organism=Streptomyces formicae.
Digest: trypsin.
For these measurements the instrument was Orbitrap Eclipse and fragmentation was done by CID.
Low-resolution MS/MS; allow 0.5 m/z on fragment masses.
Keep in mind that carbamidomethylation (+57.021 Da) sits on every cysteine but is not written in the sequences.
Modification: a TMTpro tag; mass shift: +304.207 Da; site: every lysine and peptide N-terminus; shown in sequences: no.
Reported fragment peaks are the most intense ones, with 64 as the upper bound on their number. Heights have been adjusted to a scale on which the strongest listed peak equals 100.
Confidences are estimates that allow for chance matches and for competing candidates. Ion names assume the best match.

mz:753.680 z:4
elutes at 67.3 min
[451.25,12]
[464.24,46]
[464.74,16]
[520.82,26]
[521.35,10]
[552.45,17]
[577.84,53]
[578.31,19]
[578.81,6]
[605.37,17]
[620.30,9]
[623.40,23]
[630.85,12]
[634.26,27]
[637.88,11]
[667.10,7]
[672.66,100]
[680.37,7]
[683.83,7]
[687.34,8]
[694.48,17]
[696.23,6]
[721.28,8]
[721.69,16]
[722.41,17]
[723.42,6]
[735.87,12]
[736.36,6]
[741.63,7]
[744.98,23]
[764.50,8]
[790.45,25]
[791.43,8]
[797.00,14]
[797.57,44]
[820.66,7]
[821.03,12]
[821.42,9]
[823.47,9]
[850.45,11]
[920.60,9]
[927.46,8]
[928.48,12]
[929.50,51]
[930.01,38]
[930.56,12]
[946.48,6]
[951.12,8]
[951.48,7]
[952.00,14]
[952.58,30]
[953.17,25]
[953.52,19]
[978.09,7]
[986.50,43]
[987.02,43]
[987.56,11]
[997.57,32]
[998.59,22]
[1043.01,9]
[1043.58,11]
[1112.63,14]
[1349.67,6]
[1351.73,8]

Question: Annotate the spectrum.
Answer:
451.25  y1
464.24  b6^2
520.82  b7^2
552.45  y2
577.84  b8^2
605.37  y3-H2O
620.30  y12^3
623.40  y3
672.66  b13^3
683.83  b10^2
721.69  b14^3
722.41  y4
723.42  y4 13C
741.63  y15^3
790.45  b5
791.43  b5 13C
821.03  b18^3
823.47  y10^2
850.45  y6
920.60  y12-H2O^2
927.46  b6
929.50  y12^2
986.50  y13^2
997.57  y7
998.59  y7 13C
1043.58  y14^2
1112.63  y8
1349.67  b10-NH3

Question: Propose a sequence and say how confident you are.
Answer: VVGTEHINPDTKDFGAVATK
Probability correct: 0.99